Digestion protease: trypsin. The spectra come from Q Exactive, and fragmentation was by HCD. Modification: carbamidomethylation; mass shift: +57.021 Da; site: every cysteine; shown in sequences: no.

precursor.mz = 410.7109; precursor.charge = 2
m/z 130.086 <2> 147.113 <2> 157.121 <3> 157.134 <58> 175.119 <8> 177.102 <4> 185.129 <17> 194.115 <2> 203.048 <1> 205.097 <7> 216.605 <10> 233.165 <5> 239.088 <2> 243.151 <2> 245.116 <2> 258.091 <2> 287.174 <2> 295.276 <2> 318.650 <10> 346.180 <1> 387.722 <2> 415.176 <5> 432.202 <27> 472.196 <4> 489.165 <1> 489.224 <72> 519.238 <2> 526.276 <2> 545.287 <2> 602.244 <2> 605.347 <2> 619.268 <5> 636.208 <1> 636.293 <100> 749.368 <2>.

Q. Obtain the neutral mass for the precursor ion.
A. Taking the proton mass 1.00728 off the m/z and then multiplying by 2 gives 819.407 Da.

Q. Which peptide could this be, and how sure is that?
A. ALFGPCR
Reliability: 99%

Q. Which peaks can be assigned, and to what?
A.
175.12  y(1) +R
432.20  y(3) +PC
489.22  y(4) +G
245.12  y(4)^2
636.29  y(5) +F
318.65  y(5)^2
185.13  b(2) +AL
415.18  y(3)-NH3
472.20  y(4)-NH3
619.27  y(5)-NH3
157.13  a(2)
177.10  int(FG-CO)
205.10  int(FG)
258.09  int(PC)